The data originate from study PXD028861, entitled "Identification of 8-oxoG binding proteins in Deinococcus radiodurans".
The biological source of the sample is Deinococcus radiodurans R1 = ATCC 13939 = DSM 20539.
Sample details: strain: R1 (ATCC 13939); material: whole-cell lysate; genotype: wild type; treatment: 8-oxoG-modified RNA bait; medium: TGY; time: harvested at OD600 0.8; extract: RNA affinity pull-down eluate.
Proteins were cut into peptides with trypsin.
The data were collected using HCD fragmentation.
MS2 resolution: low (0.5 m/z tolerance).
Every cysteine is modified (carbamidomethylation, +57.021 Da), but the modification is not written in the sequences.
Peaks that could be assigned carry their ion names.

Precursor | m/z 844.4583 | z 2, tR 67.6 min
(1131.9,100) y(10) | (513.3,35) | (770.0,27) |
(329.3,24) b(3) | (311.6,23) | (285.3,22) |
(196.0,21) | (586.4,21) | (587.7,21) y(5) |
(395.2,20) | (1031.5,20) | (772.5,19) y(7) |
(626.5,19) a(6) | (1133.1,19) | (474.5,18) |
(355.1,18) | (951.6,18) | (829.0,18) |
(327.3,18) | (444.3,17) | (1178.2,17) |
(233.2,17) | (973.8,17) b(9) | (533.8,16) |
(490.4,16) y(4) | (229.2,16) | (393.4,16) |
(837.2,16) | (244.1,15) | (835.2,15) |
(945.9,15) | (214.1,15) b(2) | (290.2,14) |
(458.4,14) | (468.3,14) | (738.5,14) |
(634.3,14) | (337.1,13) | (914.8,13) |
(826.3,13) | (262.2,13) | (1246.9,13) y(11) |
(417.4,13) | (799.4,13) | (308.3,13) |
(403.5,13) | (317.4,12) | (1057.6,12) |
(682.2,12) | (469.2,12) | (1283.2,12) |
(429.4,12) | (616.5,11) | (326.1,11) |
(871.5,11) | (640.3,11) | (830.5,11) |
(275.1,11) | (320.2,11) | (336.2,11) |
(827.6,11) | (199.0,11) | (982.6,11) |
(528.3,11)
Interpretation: VNDLDPYVGKPLMVK, probability 0.99
Modified residues: none
Elemental formula: C77H126N18O22S
Theoretical neutral mass: 1686.9015 Da
Explained intensity: 23%
Cleavages seen: 8 of 14
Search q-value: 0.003
Precursor neutral mass: 1686.902 Da